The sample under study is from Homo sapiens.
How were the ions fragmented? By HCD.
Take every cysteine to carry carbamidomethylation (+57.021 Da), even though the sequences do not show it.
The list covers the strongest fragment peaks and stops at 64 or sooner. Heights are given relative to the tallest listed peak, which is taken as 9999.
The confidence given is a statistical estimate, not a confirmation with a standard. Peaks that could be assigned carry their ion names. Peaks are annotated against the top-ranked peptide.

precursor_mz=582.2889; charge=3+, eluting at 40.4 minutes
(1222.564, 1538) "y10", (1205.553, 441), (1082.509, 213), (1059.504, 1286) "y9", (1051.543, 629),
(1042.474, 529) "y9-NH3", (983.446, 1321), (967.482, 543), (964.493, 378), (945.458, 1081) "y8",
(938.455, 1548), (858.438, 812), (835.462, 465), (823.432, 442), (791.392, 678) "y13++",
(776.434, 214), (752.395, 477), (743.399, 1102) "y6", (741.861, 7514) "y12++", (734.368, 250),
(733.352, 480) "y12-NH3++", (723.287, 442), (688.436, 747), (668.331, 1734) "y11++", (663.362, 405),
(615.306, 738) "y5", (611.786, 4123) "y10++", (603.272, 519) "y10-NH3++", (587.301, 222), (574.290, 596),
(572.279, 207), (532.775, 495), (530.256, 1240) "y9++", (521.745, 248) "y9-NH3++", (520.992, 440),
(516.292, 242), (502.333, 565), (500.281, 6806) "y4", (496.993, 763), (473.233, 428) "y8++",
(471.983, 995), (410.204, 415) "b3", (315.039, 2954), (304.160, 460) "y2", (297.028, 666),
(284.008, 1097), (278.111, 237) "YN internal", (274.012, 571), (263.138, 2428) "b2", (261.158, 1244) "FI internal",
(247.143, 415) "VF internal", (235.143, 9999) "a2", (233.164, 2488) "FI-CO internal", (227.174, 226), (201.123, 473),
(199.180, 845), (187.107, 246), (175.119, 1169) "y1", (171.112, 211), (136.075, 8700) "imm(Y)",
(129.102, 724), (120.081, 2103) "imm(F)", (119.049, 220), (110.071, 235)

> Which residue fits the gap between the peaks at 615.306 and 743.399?
Measured gap 128.093 versus residue mass 128.095: a match to lysine (K).

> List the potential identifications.
YVFIYNSDKDPVER [secure]

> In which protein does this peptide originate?
Kinesin-like protein KIF1B (KIF1B, O60333), residues 1729 to 1742.